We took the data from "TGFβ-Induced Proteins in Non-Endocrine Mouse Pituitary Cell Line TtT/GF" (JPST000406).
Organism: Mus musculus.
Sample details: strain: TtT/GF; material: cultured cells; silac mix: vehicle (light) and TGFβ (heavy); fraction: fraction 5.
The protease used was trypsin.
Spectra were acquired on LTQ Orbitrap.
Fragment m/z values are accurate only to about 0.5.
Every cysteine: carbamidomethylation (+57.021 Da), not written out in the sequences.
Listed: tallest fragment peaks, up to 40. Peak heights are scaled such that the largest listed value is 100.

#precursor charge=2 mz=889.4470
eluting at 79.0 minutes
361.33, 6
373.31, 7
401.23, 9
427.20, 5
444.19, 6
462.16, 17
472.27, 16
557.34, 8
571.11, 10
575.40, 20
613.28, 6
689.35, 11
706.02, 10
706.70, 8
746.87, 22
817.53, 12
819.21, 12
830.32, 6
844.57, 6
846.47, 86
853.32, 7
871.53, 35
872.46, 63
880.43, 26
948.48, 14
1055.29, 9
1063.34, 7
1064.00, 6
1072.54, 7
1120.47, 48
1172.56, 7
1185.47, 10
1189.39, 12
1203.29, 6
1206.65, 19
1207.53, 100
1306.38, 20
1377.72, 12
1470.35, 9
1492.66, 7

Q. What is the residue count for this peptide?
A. It has 16 residues.

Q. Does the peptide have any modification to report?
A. Yes. The peptide carries the following: a heavy SILAC label on K16.

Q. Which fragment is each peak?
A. 361.33 -> y3 +AHK[Label:13C(6)], 575.40 -> y5 +TL, 819.21 -> y7 +LM, 948.48 -> y8 +E, 1063.34 -> y9 +D, 1120.47 -> y10 +G, 1207.53 -> y11 +S, 1306.38 -> y12 +V, 1377.72 -> y13 +A, 1492.66 -> y14 +D, 746.87 -> y14++, 401.23 -> b3 +VWD, 472.27 -> b4 +A, 571.11 -> b5 +V, 830.32 -> b8 +SGD, 1072.54 -> b10 +EL, 1203.29 -> b11 +M, 557.34 -> y5-H2O, 1189.39 -> y11-H2O, 1185.47 -> b11-H2O, 373.31 -> a3, 444.19 -> a4, 689.35 -> y6-NH3 or y13++, 880.43 -> prec-H2O++

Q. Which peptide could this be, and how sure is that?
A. VWDAVSGDELMTLAHK[Label:13C(6)] - confident